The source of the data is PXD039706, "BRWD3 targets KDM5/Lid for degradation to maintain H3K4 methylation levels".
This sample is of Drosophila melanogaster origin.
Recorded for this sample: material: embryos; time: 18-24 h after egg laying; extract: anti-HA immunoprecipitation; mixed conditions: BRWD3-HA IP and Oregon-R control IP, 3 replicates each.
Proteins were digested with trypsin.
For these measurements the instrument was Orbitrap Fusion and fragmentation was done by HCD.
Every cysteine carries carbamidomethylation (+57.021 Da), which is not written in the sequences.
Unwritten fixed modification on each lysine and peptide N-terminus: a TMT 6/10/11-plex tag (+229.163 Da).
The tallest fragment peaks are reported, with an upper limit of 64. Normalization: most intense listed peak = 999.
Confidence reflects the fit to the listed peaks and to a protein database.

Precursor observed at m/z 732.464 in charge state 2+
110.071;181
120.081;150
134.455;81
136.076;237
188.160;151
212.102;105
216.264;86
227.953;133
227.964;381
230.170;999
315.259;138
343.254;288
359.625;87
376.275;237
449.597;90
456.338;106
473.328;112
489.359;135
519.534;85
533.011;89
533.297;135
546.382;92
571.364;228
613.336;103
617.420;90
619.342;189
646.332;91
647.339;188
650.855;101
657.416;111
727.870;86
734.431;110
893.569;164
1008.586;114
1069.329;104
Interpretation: LIDYLQLK
Posterior probability: 99%
PTMs: only the fixed ones | Chemical formula: C64[13C]8H120N12[15N]2O17 | Source protein: non-specific serine/threonine protein kinase (sti, M9PI41) | Residues: 1250-1257 | Species: Drosophila melanogaster | Observed mass: 1462.913 Da | Order not fixed by the main ion series: none
Annotation:
136.076 → imm(Y)
230.170 → whole tag
315.259 → a1
343.254 → b1
376.275 → y1
456.338 → b2
489.359 → y2
571.364 → b3
617.420 → y3
734.431 → b4
893.569 → y5
1008.586 → y6